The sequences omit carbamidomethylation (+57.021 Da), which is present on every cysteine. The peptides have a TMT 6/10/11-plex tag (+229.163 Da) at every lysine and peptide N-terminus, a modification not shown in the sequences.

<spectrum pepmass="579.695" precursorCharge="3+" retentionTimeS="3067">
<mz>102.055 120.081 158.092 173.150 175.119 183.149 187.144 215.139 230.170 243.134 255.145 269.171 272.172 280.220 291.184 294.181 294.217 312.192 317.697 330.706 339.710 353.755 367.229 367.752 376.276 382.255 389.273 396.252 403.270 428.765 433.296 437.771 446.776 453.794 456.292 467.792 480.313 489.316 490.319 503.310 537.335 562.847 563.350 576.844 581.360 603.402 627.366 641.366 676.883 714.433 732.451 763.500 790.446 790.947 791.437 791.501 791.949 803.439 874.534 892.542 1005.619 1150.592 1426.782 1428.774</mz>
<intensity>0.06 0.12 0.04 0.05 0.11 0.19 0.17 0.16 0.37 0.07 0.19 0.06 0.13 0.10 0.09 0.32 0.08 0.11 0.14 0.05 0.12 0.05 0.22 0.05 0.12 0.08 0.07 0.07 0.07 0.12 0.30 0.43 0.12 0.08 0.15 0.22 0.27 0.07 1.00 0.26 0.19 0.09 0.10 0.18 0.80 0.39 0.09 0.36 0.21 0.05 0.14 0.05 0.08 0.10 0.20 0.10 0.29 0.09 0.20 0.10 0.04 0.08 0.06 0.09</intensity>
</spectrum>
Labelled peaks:
mz,ion
376.276,y1 +K
433.296,y2 +G
490.319,y3 +G
603.402,y4 +L
732.451,y5 +E
367.229,b1 +H
480.313,b2 +L
581.360,b3 +T
291.184,b3^2
339.710,b4^2 +P
791.501,b5 +I
396.252,b5^2
892.542,b6 +T
446.776,b6^2
714.433,y5-H2O
563.350,b3-H2O
330.706,b4-H2O^2
874.534,b6-H2O
437.771,b6-H2O^2
763.500,a5
187.144,internal LT-CO
215.139,internal LT
243.134,internal LE
294.181,internal LTP-H2O
312.192,internal LTP
102.055,E immonium
230.170,whole tag
Possible peptides:
1. HLTPITLELGGK (secure)
Chemical formula: C74[13C]8H139N17[15N]2O21
Theoretical neutral mass: 1736.0602 Da
Matched intensity: 57%
Bonds covered: 11 of 11
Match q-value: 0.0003
Observed mass: 1736.063 Da
Stretches of unproven order: none

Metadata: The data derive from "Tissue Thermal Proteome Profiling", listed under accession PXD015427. Species: Rattus norvegicus. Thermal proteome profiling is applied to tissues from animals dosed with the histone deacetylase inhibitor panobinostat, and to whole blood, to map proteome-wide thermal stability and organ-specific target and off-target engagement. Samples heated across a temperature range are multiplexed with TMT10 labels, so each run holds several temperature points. The digesting enzyme was trypsin. Acquisition details: instrument Q Exactive, fragmentation HCD.